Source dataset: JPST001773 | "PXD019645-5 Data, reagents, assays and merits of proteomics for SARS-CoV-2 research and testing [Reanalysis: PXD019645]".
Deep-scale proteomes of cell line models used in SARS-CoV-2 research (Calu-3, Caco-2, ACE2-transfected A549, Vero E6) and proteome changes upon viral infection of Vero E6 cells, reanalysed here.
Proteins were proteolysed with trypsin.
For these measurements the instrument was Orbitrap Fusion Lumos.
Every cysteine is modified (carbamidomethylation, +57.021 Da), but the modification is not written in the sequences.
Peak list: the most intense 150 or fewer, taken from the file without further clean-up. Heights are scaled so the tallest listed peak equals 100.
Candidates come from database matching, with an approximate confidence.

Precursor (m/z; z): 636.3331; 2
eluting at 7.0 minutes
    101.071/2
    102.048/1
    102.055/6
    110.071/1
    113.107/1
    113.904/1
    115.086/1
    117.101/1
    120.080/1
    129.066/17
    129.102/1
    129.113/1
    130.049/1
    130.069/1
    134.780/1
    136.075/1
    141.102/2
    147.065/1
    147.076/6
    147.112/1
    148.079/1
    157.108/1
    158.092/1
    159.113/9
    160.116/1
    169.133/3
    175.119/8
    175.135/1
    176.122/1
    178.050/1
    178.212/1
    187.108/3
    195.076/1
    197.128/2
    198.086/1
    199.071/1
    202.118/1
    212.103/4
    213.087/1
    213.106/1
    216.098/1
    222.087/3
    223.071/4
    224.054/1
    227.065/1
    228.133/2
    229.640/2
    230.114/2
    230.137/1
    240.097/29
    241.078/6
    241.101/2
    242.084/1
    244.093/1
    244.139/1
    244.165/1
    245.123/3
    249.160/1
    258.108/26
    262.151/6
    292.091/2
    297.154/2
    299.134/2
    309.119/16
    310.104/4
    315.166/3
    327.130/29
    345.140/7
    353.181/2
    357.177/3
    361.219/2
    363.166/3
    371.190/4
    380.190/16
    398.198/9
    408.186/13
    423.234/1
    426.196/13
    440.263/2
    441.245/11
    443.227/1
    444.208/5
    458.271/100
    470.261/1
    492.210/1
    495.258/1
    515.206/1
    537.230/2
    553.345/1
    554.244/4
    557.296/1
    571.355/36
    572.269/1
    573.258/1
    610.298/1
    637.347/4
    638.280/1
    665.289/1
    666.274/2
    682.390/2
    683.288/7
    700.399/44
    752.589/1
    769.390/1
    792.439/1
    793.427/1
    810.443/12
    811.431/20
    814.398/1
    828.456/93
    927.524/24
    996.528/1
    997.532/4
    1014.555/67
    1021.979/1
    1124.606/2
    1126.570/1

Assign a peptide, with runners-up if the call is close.
EQSVQEIPVSR
Estimated confidence: very strong, 99%

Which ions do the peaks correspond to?
458.271 y4, 828.456 y7, 1014.555 y9, 700.399 y6, 571.355 y5, 240.097 b2-18, 327.130 b3-18, 258.108 b2, 927.524 y8, 811.431 y7-17, 426.196 b4-18, 810.443 y7-18, 441.245 y4-17, 159.113 internal-SV-28, 175.119 y1, 345.140 b3, 262.151 y2, 102.055 a1, 444.208 b4, 371.190 internal-QEI, 997.532 y9-17, 315.166 internal-QSV, 187.108 internal-SV, 357.177 internal-VQE, 169.133 internal-PV-28, 245.123 y2-17, 682.390 y6-18, 241.101 b2-18 13C, 1124.606 y10-18, 228.133 internal-VQ, 230.114 a2, 440.263 y4-18, 101.071 imm Q, 197.128 internal-PV, 361.219 y3, 297.154 internal-QSV-18, 353.181 internal-QEI-18, 158.092 y1-17, 443.227 internal-QSVQ, 176.122 y1 13C, 553.345 y5-18, 198.086 internal-QS-18, 160.116 internal-SV-28 13C, 470.261 internal-VQEI, 244.139 y2-18, 814.398 b7, 572.269 b5, 216.098 internal-QS, 157.108 y1-18, 129.113 imm R

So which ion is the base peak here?
m/z 458.271 = y4; the last 4 residues (PVSR), charge 1+.

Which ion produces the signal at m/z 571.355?
The m/z 571.355 peak is y5, meaning the last 5 residues (IPVSR), charge 1+.

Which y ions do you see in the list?
y1, y2, y3, y4, y5, y6, y7, y8 and y9.